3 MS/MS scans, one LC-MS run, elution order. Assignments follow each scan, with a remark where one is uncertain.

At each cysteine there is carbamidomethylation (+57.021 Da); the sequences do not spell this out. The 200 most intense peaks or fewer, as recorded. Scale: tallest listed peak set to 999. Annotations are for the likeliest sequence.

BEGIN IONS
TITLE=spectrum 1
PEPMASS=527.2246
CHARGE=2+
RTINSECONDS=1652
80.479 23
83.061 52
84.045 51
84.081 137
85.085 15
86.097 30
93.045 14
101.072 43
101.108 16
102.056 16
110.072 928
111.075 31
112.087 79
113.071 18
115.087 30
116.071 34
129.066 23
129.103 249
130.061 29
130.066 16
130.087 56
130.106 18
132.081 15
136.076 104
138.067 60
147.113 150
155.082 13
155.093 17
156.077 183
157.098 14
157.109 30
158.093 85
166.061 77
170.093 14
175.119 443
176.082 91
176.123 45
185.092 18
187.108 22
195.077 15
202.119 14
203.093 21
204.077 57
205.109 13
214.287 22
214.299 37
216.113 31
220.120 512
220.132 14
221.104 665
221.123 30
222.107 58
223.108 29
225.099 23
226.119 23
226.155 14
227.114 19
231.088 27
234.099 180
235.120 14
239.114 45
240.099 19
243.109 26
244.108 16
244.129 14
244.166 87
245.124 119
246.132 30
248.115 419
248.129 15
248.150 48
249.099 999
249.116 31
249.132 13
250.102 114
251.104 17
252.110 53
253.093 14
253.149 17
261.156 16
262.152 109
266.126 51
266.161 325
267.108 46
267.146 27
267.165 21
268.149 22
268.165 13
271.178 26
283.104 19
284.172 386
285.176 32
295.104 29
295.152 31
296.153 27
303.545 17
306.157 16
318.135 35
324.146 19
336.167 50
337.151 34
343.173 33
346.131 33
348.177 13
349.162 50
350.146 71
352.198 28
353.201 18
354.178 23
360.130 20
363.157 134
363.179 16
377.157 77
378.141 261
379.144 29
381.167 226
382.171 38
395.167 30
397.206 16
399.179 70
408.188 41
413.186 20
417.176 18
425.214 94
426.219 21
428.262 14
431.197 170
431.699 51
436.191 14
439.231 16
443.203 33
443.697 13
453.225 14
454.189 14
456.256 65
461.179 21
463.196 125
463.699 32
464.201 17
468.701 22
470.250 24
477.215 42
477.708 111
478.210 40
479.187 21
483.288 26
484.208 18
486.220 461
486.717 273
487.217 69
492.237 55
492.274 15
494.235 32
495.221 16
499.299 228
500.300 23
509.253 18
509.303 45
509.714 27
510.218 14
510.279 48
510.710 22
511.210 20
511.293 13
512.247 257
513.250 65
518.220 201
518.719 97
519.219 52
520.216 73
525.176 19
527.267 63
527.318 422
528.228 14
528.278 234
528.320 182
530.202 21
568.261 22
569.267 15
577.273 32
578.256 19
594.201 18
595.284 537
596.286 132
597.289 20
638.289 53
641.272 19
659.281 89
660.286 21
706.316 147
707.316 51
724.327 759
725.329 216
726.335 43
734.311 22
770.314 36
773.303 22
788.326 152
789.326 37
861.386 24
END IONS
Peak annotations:
* 175.119 = y1 +R
* 262.152 = y2 +S
* 425.214 = y3 +Y
* 512.247 = y4 +S
* 659.281 = y5 +M[+15.9949]
* 788.326 = y6 +E
* 463.196 = y7++ +H
* 266.126 = b2 +QH
* 395.167 = b3 +E
* 157.109 = y1-H2O
* 158.093 = y1-NH3
* 245.124 = y2-NH3
* 408.188 = y3-NH3
* 494.235 = y4-H2O
* 495.221 = y4-NH3
* 595.284 = y5-CH4SO
* 641.272 = y5-H2O
* 724.327 = y6-CH4SO
* 770.314 = y6-H2O
* 861.386 = y7-CH4SO
* 431.197 = y7-CH4SO++
* 454.189 = y7-H2O++
* 248.115 = b2-H2O
* 249.099 = b2-NH3
* 377.157 = b3-H2O
* 378.141 = b3-NH3
* 525.176 = b4-NH3
* 101.072 = a1
* 518.220 = precursor-H2O++
* 84.045 = imm E-H2O
* 102.056 = imm E
* 110.072 = imm H
* 112.087 = imm R-NH3
* 136.076 = imm Y
* 111.075 = imm H iso1
* 176.123 = y1 iso1
* 250.102 = b2-NH3 iso1
* 251.104 = b2-NH3 iso2
* 379.144 = b3-NH3 iso1
* 426.219 = y3 iso1
* 431.699 = y7-CH4SO++ iso1
* 463.699 = y7++ iso1
* 464.201 = y7++ iso2
* 513.250 = y4 iso1
* 518.719 = precursor-H2O++ iso1
* 519.219 = precursor-H2O++ iso2
* 596.286 = y5-CH4SO iso1
* 597.289 = y5-CH4SO iso2
* 660.286 = y5 iso1
* 725.329 = y6-CH4SO iso1
* 726.335 = y6-CH4SO iso2
* 789.326 = y6 iso1
ID: QHEM[+15.9949]SYSR
Match confidence: firm, 99%
Modified residues: oxidation on M4
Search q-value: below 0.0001
Protein match: Large ribosomal subunit protein bL20 (rplT, P66107)
Position in protein: 71-78
Stretches of unproven order: none

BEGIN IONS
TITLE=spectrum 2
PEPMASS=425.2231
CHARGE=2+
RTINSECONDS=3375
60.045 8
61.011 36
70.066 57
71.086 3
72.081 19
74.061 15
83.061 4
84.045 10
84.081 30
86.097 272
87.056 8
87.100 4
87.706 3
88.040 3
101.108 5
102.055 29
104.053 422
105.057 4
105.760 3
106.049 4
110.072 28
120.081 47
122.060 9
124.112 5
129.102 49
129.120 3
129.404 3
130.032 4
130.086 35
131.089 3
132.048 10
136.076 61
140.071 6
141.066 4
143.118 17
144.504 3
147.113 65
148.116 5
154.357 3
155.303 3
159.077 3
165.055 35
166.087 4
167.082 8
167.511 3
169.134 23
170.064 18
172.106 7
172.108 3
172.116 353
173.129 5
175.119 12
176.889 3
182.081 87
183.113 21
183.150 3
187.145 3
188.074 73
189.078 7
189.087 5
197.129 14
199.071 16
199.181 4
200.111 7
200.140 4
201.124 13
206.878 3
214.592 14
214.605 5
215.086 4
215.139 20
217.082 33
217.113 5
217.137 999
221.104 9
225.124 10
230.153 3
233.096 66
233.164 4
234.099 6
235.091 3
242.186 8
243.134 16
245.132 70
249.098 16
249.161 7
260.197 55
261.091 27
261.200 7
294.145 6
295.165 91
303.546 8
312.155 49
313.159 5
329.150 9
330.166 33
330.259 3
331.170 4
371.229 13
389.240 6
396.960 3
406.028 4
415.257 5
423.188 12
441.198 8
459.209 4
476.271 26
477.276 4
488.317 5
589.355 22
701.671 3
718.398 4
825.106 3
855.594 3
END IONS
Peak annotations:
* 147.113 = y1 +K
* 260.197 = y2 +I
* 389.240 = y3 +E
* 476.271 = y4 +S
* 589.355 = y5 +L
* 718.398 = y6 +E
* 261.091 = b2 +ME
* 129.102 = y1-H2O
* 130.086 = y1-NH3
* 242.186 = y2-H2O
* 371.229 = y3-H2O
* 233.096 = a2
* 312.155 = internal ELS-H2O
* 330.166 = internal ELS
* 459.209 = internal ELSE
* 60.045 = imm S
* 84.045 = imm E-H2O
* 84.081 = imm K-NH3
* 86.097 = imm L/I
* 101.108 = imm K
* 102.055 = imm E
* 104.053 = imm M
* 87.100 = imm L/I iso1
* 105.057 = imm M iso1
* 131.089 = y1-NH3 iso1
* 148.116 = y1 iso1
* 234.099 = a2 iso1
* 261.200 = y2 iso1
* 313.159 = internal ELS-H2O iso1
* 331.170 = internal ELS iso1
* 477.276 = y4 iso1
ID: MELSEIK
Match confidence: tentative, 45%

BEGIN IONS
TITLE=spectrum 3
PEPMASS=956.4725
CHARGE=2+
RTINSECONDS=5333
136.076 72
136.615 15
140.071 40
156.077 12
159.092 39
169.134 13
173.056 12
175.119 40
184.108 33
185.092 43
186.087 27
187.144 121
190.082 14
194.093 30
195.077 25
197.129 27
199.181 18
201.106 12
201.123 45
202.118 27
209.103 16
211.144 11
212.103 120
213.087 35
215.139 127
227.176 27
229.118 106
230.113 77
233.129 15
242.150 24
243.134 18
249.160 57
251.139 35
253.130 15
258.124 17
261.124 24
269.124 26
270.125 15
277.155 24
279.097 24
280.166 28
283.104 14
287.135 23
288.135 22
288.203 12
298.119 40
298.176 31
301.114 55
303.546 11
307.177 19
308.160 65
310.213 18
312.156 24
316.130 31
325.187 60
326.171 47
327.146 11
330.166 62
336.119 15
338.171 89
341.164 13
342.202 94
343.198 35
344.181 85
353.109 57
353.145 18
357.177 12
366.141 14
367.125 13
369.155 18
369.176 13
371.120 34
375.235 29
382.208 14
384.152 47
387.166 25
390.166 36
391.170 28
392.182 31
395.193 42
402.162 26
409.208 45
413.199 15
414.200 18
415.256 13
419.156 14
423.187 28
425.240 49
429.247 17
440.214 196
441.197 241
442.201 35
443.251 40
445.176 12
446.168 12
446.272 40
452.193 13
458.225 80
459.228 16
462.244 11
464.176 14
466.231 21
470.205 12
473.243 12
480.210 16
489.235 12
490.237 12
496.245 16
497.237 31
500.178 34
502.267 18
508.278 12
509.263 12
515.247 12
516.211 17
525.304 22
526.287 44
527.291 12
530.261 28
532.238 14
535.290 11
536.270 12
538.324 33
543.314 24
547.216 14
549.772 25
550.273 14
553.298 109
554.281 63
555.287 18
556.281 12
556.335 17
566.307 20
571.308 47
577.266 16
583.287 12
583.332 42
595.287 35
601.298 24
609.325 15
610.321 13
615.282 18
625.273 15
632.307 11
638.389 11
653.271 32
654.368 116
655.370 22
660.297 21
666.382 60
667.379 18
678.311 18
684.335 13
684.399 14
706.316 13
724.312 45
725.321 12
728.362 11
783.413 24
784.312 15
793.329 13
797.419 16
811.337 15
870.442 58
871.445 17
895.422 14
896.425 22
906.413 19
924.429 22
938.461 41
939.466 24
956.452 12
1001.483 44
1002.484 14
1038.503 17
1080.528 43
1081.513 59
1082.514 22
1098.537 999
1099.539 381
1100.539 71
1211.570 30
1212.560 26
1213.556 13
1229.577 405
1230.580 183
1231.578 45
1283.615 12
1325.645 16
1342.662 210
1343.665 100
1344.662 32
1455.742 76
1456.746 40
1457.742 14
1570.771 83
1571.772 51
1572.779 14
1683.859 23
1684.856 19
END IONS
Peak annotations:
* 175.119 = y1 +R
* 288.203 = y2 +L
* 375.235 = y3 +S
* 446.272 = y4 +A
* 583.332 = y5 +H
* 654.368 = y6 +A
* 783.413 = y7 +E
* 870.442 = y8 +S
* 1001.483 = y9 +M
* 1098.537 = y10 +P
* 549.772 = y10++
* 213.087 = b2 +[-17.0265]-QT
* 326.171 = b3 +I
* 441.197 = b4 +D
* 554.281 = b5 +L
* 429.247 = y4-NH3
* 566.307 = y5-NH3
* 1080.528 = y10-H2O
* 1081.513 = y10-NH3
* 195.077 = b2-H2O
* 308.160 = b3-H2O
* 423.187 = b4-H2O
* 536.270 = b5-H2O
* 185.092 = a2
* 298.176 = a3
* 526.287 = a5
* 312.156 = internal TID-H2O
* 316.130 = internal PMS
* 330.166 = internal TID
* 342.202 = internal IDL
* 419.156 = internal MSEA
* 443.251 = internal TIDL
* 445.176 = internal PMSE
* 489.235 = internal DLLM[+15.9949]
* 516.211 = internal PMSEA
* 653.271 = internal PMSEAH
* 442.201 = b4 iso1
* 527.291 = a5 iso1
* 550.273 = y10++ iso1
* 555.287 = b5 iso1
* 655.370 = y6 iso1
* 871.445 = y8 iso1
* 1002.484 = y9 iso1
* 1082.514 = y10-NH3 iso1
* 1099.539 = y10 iso1
* 1100.539 = y10 iso2
ID: [-17.0265]-QTIDLLM[+15.9949]PMSEAHASLR
Match confidence: firm, 99%
Modified residues: cyclisation to pyroglutamate on the N-terminus and oxidation on M7
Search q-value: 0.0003
Stretches of unproven order: Q1-T2, L6-M7

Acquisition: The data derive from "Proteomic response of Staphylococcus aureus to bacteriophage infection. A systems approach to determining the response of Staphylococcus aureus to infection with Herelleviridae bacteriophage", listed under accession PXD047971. Sample organism: Staphylococcus aureus. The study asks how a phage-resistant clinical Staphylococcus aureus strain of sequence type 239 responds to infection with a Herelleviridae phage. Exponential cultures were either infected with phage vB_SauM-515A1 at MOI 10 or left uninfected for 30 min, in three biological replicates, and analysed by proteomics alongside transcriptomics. Sample conditions: strain: SA191REV (sequence type 239); material: cells; medium: LB. For digestion, trypsin was used. The measurements were made on Q Exactive HF.